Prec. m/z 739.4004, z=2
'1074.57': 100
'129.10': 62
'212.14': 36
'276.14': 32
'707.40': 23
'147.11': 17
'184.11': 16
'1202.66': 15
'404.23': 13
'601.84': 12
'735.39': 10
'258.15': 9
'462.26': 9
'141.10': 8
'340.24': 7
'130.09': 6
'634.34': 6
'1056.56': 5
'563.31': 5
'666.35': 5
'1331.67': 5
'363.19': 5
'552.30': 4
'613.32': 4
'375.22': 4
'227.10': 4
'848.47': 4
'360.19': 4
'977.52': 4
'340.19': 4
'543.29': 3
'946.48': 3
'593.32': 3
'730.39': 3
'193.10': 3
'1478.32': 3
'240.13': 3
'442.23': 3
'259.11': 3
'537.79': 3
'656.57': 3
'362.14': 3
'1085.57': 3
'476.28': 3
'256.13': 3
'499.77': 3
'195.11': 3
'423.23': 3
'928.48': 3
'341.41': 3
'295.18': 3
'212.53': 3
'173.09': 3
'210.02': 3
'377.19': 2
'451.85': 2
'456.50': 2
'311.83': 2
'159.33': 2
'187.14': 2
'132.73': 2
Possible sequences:
#1 M[+15.9949]KKPELTATSVEK [99%]
Calculated mass: 1476.7858 Da; Precursor error: +0.3 ppm; Intensity explained: 82%; Bond coverage: 11 of 12; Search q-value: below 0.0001; Measured neutral mass: 1476.786 Da
Peak assignments:
y1	147.11
y3	375.22
y4	462.26
y5	563.31
y6	634.34
y7	735.39
y8	848.47
y9	977.52
y10	1074.57
y10 2+	537.79
b2	276.14
b3	404.23
b10 2+	552.30
b11	1202.66
b11 2+	601.84
b12	1331.67
b12 2+	666.35
y1-H2O	129.10
y1-NH3	130.09
y2-H2O	258.15
y10-H2O	1056.56
b2-CH4SO	212.14
b2-NH3	259.11
b3-CH4SO	340.24
b9-H2O 2+	499.77
b10-H2O	1085.57
b10-H2O 2+	543.29
b11-NH3 2+	593.32
prec-CH4SO 2+	707.40
prec-H2O 2+	730.39
internal TA	173.09
internal PE	227.10
internal PEL	340.19
internal PELTAT	613.32

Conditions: Sample from Fusarium graminearum. Experimental condition: extract: stress granule-enriched fraction. Proteins were proteolysed with trypsin. Spectrometer: Q Exactive.